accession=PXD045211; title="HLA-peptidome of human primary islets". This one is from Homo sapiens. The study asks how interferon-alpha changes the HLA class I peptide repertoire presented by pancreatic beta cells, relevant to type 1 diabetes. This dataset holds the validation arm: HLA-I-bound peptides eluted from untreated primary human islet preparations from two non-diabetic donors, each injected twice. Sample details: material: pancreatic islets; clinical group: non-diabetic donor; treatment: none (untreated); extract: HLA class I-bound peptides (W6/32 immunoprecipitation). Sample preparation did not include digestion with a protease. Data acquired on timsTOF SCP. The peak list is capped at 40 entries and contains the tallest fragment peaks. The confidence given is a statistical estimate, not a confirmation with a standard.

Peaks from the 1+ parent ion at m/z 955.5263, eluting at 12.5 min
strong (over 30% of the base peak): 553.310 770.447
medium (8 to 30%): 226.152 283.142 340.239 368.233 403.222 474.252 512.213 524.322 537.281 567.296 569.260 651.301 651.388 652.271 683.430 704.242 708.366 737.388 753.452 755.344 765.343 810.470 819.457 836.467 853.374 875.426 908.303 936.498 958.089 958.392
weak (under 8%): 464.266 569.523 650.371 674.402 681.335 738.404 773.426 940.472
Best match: GQPKAAPSVT, probability 0.99
Molecular formula: C41H70N12O14; Intensity explained: 55%; Bond coverage: 7 of 9; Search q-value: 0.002; Measured neutral mass: 954.519 Da
Peaks accounted for: 403.222 [y4+], 474.252 [y5+ +A], 770.447 [y8+ +PKA], 283.142 [b3+ +GQP], 553.310 [b6+ +KAA], 650.371 [b7+ +P], 737.388 [b8+ +S], 836.467 [b9+ +V], 464.266 [b5-H2O+], 819.457 [b9-NH3+], 226.152 [internal-PK], 368.233 [internal-PKAA], 738.404 [b8+ 13C]